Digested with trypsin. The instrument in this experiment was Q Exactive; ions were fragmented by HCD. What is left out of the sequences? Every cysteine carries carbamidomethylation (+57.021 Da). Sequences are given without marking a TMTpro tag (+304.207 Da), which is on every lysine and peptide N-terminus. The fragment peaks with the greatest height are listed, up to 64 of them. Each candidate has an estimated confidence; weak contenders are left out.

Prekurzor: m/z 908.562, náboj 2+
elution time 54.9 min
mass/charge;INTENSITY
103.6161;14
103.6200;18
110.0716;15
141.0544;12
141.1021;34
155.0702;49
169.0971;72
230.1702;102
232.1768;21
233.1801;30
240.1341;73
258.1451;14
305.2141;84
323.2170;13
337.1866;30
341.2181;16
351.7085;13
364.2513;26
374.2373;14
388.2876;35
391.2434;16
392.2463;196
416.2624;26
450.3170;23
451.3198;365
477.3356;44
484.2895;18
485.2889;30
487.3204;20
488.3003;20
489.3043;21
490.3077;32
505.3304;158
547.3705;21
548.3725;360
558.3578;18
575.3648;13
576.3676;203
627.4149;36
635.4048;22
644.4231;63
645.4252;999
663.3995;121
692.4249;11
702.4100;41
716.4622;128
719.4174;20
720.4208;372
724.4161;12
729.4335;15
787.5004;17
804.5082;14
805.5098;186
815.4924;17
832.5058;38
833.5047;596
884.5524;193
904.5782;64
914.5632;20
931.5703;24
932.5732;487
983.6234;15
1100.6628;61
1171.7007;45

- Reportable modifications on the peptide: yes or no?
  No, there is none to report.

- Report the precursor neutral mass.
  By the relation M = (m/z − 1.00728) × 2, M is 1815.109 Da.

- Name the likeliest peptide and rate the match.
  * SLASGLVPAAPPK (prob. 99%)

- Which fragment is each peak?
  141.10 = PA-CO internal; 169.10 = PA internal; 240.13 = PAA internal; 258.15 = SGL internal; 305.21 = tag ion; 337.19 = PAAP internal; 364.25 = a1; 392.25 = b1; 451.32 = y1; 477.34 = a2; 487.32 = b2-H2O; 505.33 = b2; 548.37 = y2; 558.36 = b3-H2O; 576.37 = b3; 627.41 = y3-H2O; 635.40 = a4; 645.43 = y3; 663.40 = b4; 692.42 = a5; 702.41 = b5-H2O; 716.46 = y4; 720.42 = b5; 787.50 = y5; 805.51 = a6; 815.49 = b6-H2O; 833.50 = b6; 884.55 = y6; 904.58 = a7; 914.56 = b7-H2O; 932.57 = b7; 983.62 = y7; 1100.66 = b9; 1171.70 = b10